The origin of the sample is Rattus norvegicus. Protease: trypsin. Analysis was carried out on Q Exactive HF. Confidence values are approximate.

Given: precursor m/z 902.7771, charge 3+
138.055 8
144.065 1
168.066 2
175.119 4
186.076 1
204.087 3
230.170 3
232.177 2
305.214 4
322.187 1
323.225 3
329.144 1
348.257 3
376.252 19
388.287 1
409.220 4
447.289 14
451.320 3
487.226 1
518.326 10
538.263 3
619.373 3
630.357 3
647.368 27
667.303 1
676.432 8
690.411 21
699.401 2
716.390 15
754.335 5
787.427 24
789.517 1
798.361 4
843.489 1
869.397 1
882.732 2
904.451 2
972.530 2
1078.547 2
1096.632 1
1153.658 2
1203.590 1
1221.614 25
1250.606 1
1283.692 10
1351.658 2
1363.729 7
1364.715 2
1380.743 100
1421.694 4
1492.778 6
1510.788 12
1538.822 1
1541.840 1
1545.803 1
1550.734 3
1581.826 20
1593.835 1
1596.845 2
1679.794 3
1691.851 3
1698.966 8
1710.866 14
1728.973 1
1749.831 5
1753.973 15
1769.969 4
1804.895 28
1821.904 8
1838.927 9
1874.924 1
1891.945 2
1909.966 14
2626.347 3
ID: (+304.21)-AAAEC(+47.98)AQEAEPPK(+304.21)SEESFR 90%
Calculated mass: 2705.3100 Da; Precursor error: -0.2 ppm; Share of listed intensity explained: 43%; Bond coverage: 14 of 18; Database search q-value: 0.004; Organism: Rattus norvegicus; Residues the ladder does not order: Q7-E10, P12-K13
Fragment annotation: 1380.74 = y9, 647.37 = b4, 376.25 = b1, 447.29 = b2, 518.33 = b3, 1283.69 = y8, 1363.73 = y9-NH3, 754.34 = y6, 305.21 = tag ion, 175.12 = y1, 409.22 = y3, 798.36 = b5, 1691.85 = y12-H2O, 348.26 = a1, 538.26 = y4, 619.37 = a4, 1891.95 = y14-NH3, 972.53 = internal PPK(+304.21)SEE, 869.40 = b6, 667.30 = y5, 322.19 = y2, 329.14 = internal AQE, 843.49 = internal PPK(+304.21)SE